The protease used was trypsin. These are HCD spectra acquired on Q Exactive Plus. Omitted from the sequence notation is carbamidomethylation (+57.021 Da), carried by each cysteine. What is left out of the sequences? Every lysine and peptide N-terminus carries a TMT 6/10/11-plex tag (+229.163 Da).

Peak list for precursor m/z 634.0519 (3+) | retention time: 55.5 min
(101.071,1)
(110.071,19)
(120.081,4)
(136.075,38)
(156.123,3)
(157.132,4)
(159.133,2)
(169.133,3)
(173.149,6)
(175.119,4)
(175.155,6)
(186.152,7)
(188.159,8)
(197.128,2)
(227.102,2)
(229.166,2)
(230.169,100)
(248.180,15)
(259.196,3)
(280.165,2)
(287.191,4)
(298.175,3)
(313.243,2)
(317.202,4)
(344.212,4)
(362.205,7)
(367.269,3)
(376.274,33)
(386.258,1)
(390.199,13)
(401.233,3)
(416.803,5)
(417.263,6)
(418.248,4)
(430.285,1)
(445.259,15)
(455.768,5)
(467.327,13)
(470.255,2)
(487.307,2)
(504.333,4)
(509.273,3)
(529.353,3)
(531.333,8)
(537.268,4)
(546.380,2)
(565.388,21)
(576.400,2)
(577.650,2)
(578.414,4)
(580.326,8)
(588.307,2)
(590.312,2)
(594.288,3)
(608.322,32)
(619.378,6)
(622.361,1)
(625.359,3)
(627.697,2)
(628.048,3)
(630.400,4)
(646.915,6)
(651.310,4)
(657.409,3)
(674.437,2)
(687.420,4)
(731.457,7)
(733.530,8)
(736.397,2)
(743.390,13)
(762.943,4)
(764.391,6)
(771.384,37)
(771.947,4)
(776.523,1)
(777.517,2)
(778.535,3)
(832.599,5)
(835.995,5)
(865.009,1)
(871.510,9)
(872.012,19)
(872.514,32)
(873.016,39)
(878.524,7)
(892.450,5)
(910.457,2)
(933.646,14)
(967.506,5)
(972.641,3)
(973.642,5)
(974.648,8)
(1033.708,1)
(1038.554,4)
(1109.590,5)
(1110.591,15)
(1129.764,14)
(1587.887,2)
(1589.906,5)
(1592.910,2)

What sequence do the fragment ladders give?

The neutral mass calculated from the precursor m/z 634.0519 and charge 3+ is 1899.134 Da.

y series | from C-terminus | start H2O + H+ (19.018):
y1 376.274: +357.256 = K(+229.16)
y2 733.530: +357.256 = K(+229.16)
y3 832.599: +99.069 = V
y4 933.646: +101.047 = T
y6 1129.764: +196.118 = a gap that may be P + V (this step gives no order)
Remaining mass between the last y ion and MH+: 770.38 = a gap, left open

The b ladder begins at 1.007 (a proton) and is read from the N-terminus:
b1 287.191: +286.184 = G with the terminal +229.16
b2 344.212: +57.021 = G
b3 445.259: +101.047 = T
b4 608.322: +163.063 = Y
b5 771.384: +163.062 = Y
b7 967.506: +196.122 = a gap that may be P + V (this step gives no order)

Together the steps give GGTYY[196.122]TVKK, with each open stretch written as its mass.

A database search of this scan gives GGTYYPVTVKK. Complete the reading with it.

The gap of 196.122 is PV, calculated 196.121.
The whole peptide comes to 1899.144 Da, against 1899.134 measured.

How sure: firm
Ions assigned:
* 230.17 = intact tag
* 136.08 = Y immonium
* 771.38 = b5
* 376.27 = y1
* 608.32 = b4
* 565.39 = y6^2
* 445.26 = b3
* 1129.76 = y6
* 933.65 = y4
* 743.39 = a5
* 467.33 = y4^2
* 580.33 = a4
* 733.53 = y2
* 417.26 = a3
* 646.92 = y7^2
* 832.60 = y3
* 967.51 = b7
* 416.80 = y3^2
* 287.19 = b1
* 762.94 = b10^2
* 344.21 = b2
* 367.27 = y2^2
* 298.18 = int. PVT
* 628.05 = precursor-H2O^3
* 259.20 = a1
* 590.31 = b4-H2O
* 280.17 = int. PVT-H2O